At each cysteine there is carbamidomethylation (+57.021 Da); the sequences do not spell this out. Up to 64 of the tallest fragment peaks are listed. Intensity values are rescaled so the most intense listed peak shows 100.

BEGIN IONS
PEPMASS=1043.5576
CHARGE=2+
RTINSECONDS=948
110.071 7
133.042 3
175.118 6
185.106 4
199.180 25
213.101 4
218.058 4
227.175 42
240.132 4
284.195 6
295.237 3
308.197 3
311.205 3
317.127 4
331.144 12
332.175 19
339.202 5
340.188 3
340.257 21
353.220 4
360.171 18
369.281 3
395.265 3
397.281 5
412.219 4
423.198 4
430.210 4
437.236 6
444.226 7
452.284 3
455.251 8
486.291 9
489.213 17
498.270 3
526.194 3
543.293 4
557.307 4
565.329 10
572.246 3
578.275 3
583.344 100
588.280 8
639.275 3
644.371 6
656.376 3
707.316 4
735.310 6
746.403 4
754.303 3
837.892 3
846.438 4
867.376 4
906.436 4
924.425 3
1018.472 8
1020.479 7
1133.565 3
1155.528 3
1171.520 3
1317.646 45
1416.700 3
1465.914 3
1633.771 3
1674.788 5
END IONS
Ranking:
* LILLGCVPSLNCYPPLEK [0.99]
Theoretical neutral mass: 2085.1003 Da
Mass error: +0.2 ppm
Bond coverage: 10 of 17
Ion assignments:
| m/z | ion |
|---|---|
| 133.042 | imm(C(cam)) |
| 199.180 | a2 |
| 218.058 | int GC |
| 227.175 | b2 |
| 284.195 | int LLG |
| 308.197 | int PPL |
| 317.127 | int GCV |
| 331.144 | int LGC |
| 340.188 | int PLE |
| 340.257 | b3 |
| 397.281 | int ILLG |
| 412.219 | int PSLN |
| 430.210 | int LGCV |
| 437.236 | int PPLE |
| 444.226 | int LLGC |
| 486.291 | y4 |
| 565.329 | y5-H2O |
| 572.246 | int PSLNC |
| 583.344 | y5 |
| 735.310 | int PSLNCY |
| 746.403 | y6 |
| 906.436 | y7 |
| 1020.479 | y8 |
| 1133.565 | y9 |
| 1317.646 | y11 |
| 1633.771 | y14 |

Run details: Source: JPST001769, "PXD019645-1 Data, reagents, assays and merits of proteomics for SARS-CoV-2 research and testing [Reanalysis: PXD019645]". Enzyme used for proteolysis: trypsin. The mass spectrometer used for acquisition was Orbitrap Fusion Lumos.